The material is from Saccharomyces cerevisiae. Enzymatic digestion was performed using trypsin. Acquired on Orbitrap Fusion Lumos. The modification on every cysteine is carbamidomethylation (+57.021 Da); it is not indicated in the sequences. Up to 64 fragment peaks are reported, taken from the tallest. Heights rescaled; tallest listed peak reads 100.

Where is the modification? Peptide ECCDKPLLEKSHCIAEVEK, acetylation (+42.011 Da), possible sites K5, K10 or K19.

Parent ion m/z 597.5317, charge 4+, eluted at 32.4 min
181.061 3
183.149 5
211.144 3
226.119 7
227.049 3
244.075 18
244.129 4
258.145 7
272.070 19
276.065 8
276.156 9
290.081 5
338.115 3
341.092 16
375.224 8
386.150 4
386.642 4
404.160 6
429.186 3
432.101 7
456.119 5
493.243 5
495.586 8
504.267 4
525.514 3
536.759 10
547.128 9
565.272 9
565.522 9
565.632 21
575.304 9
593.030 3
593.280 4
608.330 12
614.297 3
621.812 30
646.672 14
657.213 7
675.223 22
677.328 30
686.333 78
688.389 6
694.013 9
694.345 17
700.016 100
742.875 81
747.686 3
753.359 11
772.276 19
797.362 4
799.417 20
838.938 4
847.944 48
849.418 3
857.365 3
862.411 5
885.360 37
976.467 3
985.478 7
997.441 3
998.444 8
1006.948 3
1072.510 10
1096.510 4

ECCDKPLLEK[+42.0106]SHCIAEVEK, modified at K10. The ions y11++ at 686.333, y12++ at 742.875 and y14++ at 847.944 fit K10 and not K5. K10 fits y9++ at 536.759, y5 at 575.304 and y9 at 1072.510; the alternative, K19, fails to.

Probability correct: 0.90
Annotation: y2 +EK = 276.156; y3 +V = 375.224; y4 +E = 504.267; y5 +A = 575.304; y6 +I = 688.389; y8 +HC = 985.478; y8++ = 493.243; y9 +S = 1072.510; y9++ = 536.759; y10++ +K[+42.0106] = 621.812; y11++ +E = 686.333; y12++ +L = 742.875; y12+++ = 495.586; y13++ +L = 799.417; y14++ +P = 847.944; y14+++ = 565.632; y15+++ +K = 608.330; y16+++ +D = 646.672; y17+++ +C = 700.016; y18+++ +C = 753.359; y18++++ = 565.272; b2 +EC = 290.081; b16++ = 1006.948; y2-H2O = 258.145; y11-H2O++ = 677.328; y14-H2O++ = 838.938; b2-H2O = 272.070; b3-H2O = 432.101; b4-H2O = 547.128; b5-H2O = 675.223; b5-H2O++ = 338.115; b6-H2O = 772.276; b6-H2O++ = 386.642; b7-H2O = 885.360; b8-H2O = 998.444; p-H2O++++ = 593.030; p-NH3++++ = 593.280; internal PL-CO = 183.149; internal PL = 211.144; internal DK = 244.129; internal CD = 276.065; internal CDK = 404.160; y18++++ 13C = 565.522